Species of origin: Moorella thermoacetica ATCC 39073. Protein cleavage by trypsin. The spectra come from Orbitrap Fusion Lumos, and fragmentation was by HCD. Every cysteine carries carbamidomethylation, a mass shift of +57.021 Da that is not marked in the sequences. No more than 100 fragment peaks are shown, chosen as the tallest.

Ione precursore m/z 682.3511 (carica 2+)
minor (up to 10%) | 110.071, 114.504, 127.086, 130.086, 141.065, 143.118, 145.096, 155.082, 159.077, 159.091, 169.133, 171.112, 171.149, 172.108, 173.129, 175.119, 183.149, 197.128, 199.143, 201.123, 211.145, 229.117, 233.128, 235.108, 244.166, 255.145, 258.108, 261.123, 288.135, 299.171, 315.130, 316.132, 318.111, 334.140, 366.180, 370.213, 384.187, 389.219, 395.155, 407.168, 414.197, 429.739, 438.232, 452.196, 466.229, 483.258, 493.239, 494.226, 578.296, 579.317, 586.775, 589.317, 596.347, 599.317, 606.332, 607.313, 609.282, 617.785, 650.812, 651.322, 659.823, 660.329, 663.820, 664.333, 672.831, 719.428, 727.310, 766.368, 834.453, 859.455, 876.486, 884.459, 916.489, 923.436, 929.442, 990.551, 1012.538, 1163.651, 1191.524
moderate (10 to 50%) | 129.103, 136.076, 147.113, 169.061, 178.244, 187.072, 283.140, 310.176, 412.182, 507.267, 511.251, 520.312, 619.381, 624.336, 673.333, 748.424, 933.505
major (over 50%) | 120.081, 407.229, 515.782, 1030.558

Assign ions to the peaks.
515.782 y9(2+), 1030.558 y9, 407.229 y3, 120.081 F immonium, 933.505 y8, 624.336 PGQEVL internal, 187.072 b2, 520.312 y4, 283.140 PGQ internal, 511.251 PGQEV internal, 412.182 PGQE internal, 748.424 y6, 147.113 y1, 169.061 b2-H2O, 310.176 y2, 136.076 Y immonium, 507.267 y9-NH3(2+), 619.381 y5, 129.103 y1-H2O, 876.486 y7, 233.128 PY-CO internal, 130.086 y1-NH3, 261.123 PY internal, 589.317 y10(2+), 155.082 PG internal, 334.140 b3, 201.123 EV-CO internal, 727.310 b7-H2O, 859.455 y7-NH3, 389.219 y3-H2O, 183.149 LP-CO internal, 429.739 y7-H2O(2+), 258.108 QE internal, 159.077 a2, 414.197 GQEV internal, 211.145 LP internal, 316.132 b3-H2O, 127.086 PG-CO internal, 315.130 GQE internal, 229.117 EV internal

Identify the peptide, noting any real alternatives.
EGFPGQEVLPYK (confident, 99%)

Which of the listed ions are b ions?
b2 and b3.

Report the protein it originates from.
2-amino-4-hydroxy-6-hydroxymethyldihydropteridine diphosphokinase (Moth_0139, Q2RM62), residues 156 to 167.

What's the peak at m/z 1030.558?
The peak at m/z 1030.558 is the ion y9, which here means the last 9 residues (PGQEVLPYK), charge 1+.